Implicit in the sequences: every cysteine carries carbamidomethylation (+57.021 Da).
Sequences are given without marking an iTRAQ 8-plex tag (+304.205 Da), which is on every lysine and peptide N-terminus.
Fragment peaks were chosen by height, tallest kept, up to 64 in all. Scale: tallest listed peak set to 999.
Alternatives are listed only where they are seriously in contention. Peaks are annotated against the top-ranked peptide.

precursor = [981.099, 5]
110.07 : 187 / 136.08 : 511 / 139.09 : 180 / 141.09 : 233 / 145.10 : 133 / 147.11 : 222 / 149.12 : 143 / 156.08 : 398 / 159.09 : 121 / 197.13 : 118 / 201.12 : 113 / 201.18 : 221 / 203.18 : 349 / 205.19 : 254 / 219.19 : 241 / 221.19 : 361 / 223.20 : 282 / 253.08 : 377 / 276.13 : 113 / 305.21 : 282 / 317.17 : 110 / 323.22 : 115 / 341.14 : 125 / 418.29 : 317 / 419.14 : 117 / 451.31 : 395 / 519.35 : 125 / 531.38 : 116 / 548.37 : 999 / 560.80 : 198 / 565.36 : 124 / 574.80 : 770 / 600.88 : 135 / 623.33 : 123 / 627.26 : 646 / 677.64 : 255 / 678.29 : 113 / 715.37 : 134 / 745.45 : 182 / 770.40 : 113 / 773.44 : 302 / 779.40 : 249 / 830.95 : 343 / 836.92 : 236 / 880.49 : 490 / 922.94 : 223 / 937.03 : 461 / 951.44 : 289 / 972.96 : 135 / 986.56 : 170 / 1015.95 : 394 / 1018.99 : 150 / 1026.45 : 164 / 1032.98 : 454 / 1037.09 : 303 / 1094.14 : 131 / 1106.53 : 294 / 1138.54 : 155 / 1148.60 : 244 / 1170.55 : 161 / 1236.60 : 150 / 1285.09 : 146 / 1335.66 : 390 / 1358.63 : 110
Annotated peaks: 451.31 is y1 | 548.37 is y2 | 519.35 is y4^2 | 600.88 is y5^2 | 773.44 is y8^2 | 830.95 is y9^2 | 880.49 is y10^2 | 937.03 is y11^2 | 986.56 is y12^2 | 1037.09 is y13^2 | 1148.60 is b7 | 574.80 is b7^2 | 623.33 is b8^2 | 715.37 is b10^2 | 779.40 is b11^2 | 836.92 is b12^2 | 922.94 is b14^2 | 951.44 is b15^2 | 1032.98 is b16^2 | 1106.53 is b17^2 | 1170.55 is b18^2 | 1285.09 is b21^2 | 1358.63 is b22^2 | 770.40 is b11-H2O^2 | 201.12 is internal TV | 276.13 is internal FQ | 136.08 is immonium Y | 159.09 is immonium W
Leading candidate: TSRPESWPPSQN[+0.9840]GDGYFQGDGFLTVLVDSEEYGKPK
Estimated confidence: near certain
Mods: deamidation on N12
Calculated monoisotopic mass: 4900.4600 Da
Bond coverage: 22 of 35
Protein: Protein containing Polysaccharide lyase family 8, central (C7M84_023749, A0A3R7QLT7)
Protein positions: 387-422
Protein's organism: Penaeus vannamei
Measured neutral mass: 4900.459 Da
Order taken from the database: T1-W7, P9-S10, G13-D14, G19-G21, S29-E31, G33-K34

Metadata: Taxonomy: Penaeus vannamei. Sample conditions: material: hepatopancreas; treatment: white spot syndrome virus infection; time: 12 h post infection. Proteolytic enzyme: trypsin. MS instrument: Q Exactive HF.